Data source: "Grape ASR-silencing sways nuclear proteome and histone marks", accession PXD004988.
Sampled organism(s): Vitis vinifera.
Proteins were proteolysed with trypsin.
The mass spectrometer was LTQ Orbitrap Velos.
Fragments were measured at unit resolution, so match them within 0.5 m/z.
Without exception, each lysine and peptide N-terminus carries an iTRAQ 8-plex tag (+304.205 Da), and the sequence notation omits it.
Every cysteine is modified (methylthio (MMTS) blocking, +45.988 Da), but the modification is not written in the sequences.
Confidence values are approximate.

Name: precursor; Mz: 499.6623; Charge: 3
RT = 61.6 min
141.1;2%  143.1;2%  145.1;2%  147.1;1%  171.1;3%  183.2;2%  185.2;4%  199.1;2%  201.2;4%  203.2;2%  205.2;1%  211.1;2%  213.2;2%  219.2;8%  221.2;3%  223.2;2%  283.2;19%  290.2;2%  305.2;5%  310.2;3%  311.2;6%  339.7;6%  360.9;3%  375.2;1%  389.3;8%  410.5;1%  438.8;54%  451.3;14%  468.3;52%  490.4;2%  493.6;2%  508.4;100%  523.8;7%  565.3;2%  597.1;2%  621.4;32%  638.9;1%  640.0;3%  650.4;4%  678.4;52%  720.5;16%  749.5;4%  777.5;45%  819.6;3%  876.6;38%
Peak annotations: 283.2 (b2^2+), 311.2 (y3^2+), 360.9 (y4^2+), 389.3 (b4^2+), 438.8 (b5^2+), 451.3 (y1), 468.3 (b1), 508.4 (y2), 523.8 (b7^2+), 565.3 (b2), 621.4 (y3), 650.4 (a3), 678.4 (b3), 720.5 (y4), 777.5 (b4), 819.6 (y5), 876.6 (b5)
Candidates, best first:
  YPLVVLGK (confidence 0.90)
Chemical formula: C58[13C]14H121N15[15N]2O16
Precursor mass error: +4.2 ppm
Matched intensity: 86%
Bond coverage: 7 of 7
Precursor neutral mass: 1495.965 Da
Order taken from the database: none